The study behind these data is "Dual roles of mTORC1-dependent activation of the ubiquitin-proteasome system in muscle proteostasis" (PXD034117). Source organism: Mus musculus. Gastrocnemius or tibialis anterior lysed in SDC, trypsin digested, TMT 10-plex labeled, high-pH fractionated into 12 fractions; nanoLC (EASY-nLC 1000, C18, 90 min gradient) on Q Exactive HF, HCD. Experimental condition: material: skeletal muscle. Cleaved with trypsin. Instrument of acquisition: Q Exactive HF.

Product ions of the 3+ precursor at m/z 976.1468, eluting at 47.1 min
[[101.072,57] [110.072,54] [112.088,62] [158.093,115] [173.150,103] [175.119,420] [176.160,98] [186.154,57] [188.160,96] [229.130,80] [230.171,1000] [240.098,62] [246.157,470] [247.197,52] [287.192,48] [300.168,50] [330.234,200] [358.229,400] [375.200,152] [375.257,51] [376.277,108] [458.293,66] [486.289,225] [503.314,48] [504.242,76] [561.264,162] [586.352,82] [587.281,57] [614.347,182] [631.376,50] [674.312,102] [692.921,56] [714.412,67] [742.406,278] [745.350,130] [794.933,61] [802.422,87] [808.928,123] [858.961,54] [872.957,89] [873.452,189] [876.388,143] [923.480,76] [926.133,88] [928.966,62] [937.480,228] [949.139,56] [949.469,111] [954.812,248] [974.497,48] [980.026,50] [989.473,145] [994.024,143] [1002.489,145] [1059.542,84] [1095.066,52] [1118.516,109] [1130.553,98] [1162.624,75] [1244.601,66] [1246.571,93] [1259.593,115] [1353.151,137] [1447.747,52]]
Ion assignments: 175.119 (y1 +R), 246.157 (y2 +A), 375.200 (y3 +E), 504.242 (y4 +E), 358.229 (b1 +[TMT6plex]-Q), 486.289 (b2 +Q), 614.347 (b3 +Q), 742.406 (b4 +Q), 873.452 (b5 +M), 1002.489 (b6 +E), 1130.553 (b7 +Q), 1259.593 (b8 +E), 808.928 (b9^2+ +K[TMT6plex]), 872.957 (b10^2+ +Q), 937.480 (b11^2+ +E), 994.024 (b12^2+ +L), 1059.542 (b13^2+ +M), 1095.066 (b14^2+ +A), 158.093 (y1-17), 229.130 (y2-17), 587.281 (y5-64), 674.312 (y6-64), 745.350 (y7-64), 876.388 (y8-64), 989.473 (y9-64), 1118.516 (y10-64), 1246.571 (y11-64), 928.966 (b11-17^2+), 330.234 (a1), 458.293 (a2), 586.352 (a3), 714.412 (a4), 974.497 (a6), 954.812 (p-64^3+), 101.072 (Q immonium), 112.088 (R-17 immonium), 230.171 (cleaved tag)
ID: [TMT6plex]-QQQQMEQEK[TMT6plex]QELMASM[Oxidation]EEAR
Reliability: favoured
Lower-ranked matches: [TMT6plex]-QQQQMEQEK[TMT6plex]QELM[Oxidation]ASMEEAR [outside chance]
Source protein: Plectin (Plec, Q9QXS1) | Position in protein: 2682-2701